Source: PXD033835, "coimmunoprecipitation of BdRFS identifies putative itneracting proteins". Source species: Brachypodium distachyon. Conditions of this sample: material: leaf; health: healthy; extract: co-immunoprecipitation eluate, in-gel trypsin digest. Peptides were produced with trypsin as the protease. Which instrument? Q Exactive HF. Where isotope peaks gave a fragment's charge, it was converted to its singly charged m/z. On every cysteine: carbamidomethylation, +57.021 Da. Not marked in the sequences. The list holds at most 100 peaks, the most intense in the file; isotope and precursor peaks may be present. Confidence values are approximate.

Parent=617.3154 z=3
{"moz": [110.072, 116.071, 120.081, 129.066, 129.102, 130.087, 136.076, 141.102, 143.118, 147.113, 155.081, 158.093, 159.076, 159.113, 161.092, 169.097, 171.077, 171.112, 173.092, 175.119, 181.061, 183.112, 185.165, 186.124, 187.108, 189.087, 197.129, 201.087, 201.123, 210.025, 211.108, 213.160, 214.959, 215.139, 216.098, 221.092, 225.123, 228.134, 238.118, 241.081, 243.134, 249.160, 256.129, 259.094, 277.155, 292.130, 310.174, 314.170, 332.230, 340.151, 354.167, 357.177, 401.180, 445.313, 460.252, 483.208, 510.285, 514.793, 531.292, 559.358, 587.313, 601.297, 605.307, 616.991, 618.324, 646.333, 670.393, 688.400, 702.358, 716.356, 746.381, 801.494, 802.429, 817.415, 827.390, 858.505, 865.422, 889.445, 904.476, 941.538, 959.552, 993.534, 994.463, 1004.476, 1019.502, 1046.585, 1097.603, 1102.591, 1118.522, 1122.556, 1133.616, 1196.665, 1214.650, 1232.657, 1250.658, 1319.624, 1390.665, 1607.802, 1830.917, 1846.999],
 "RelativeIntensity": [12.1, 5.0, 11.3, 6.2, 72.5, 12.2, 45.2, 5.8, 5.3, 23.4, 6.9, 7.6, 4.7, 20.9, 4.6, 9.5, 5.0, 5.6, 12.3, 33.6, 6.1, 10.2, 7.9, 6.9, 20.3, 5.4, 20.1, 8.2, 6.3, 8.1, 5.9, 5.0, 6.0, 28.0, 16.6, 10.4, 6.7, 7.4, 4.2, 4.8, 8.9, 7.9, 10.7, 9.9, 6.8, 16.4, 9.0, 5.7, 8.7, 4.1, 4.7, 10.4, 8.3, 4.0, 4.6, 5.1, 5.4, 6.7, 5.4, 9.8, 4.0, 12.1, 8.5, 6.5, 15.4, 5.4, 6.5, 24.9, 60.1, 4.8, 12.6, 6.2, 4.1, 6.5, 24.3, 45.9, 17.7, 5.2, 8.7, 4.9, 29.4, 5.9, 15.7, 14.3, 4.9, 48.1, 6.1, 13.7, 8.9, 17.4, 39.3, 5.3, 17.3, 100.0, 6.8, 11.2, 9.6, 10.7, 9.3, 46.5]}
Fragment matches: 175.119 [y1]; 605.307 [y5]; 702.358 [y6]; 865.422 [y7]; 994.463 [y8]; 1122.556 [y9]; 1250.658 [y10]; 1607.802 [y13]; 243.134 [b2]; 158.093 [y1-17]; 1232.657 [y10-18]; 225.123 [b2-18]; 354.167 [b3-18]; 483.208 [b4-18]; 215.139 [a2]; 136.076 [immonium Y]
Candidate sequences:
* ELEEVKKEYPD[Dehydrated]AYVR	moderate
Observed mass: 1848.924 Da